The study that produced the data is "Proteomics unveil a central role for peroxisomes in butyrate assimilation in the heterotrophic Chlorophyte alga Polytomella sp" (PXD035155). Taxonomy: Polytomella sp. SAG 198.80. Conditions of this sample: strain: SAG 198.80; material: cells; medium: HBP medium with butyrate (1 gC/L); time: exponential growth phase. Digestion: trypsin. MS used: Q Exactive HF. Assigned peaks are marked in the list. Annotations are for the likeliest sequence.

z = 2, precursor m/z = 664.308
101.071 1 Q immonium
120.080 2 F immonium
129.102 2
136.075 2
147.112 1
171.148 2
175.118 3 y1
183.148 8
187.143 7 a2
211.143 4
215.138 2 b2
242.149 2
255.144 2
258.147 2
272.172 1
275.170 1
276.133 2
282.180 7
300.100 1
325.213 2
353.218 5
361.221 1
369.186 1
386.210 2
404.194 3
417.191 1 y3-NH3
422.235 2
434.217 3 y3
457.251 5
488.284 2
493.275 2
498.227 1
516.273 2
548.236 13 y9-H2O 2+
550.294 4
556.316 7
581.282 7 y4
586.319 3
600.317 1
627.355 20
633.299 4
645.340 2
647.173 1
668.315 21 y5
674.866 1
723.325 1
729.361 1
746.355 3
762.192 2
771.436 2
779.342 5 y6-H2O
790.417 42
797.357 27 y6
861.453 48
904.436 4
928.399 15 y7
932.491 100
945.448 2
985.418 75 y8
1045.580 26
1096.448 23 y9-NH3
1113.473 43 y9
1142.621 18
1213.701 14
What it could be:
  TLQGMESFC[Carbamidomethyl]VR	0.99
Mods: carbamidomethylation on C9
Formula: C55H90N16O18S2
Theoretical neutral mass: 1326.6060 Da
Precursor neutral mass: 1326.601 Da
Order taken from the database: T1-L2, C9-V10
Probable co-eluting peptide: LAPIAAYAVANPR (2+, m/z 663.88): y2 (272.17); b3 (282.18); y3 (386.21); y4 (457.25); y5 (556.32); y6 (627.36); b8 (771.44); y7 (790.42); y8 (861.45); y9 (932.49); y10 (1045.58); y11 (1142.62)